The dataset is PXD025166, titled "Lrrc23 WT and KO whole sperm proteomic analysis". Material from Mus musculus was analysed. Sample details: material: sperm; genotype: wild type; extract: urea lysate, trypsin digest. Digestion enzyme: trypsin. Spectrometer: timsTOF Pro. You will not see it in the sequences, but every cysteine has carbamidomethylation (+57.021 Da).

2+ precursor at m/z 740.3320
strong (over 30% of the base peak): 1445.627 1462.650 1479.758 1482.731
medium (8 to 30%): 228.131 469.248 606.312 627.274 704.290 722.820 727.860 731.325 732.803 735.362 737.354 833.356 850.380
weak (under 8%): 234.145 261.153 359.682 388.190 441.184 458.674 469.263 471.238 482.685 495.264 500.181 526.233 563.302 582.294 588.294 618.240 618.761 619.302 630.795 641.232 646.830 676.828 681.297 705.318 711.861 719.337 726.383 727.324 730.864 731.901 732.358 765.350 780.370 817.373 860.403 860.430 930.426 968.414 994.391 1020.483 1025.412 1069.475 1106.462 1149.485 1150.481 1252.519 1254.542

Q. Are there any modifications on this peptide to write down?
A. Nope.

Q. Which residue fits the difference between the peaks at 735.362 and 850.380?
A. The observed gap, 115.018, agrees with the residue mass of aspartate (D), 115.027.

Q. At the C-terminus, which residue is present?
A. The residue is lysine (K).

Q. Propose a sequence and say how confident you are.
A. QVECIDEHHANK
Confidence: near certain

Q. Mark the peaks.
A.
m/z 261.153: y2
m/z 469.248: y4
m/z 606.312: y5
m/z 735.362: y6
m/z 850.380: y7
m/z 1252.519: y10
m/z 228.131: b2
m/z 833.356: y7-NH3
m/z 1106.462: y9-NH3
m/z 500.181: b4-NH3
m/z 994.391: b8-NH3
m/z 731.325: p-H2O++

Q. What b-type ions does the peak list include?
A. b2.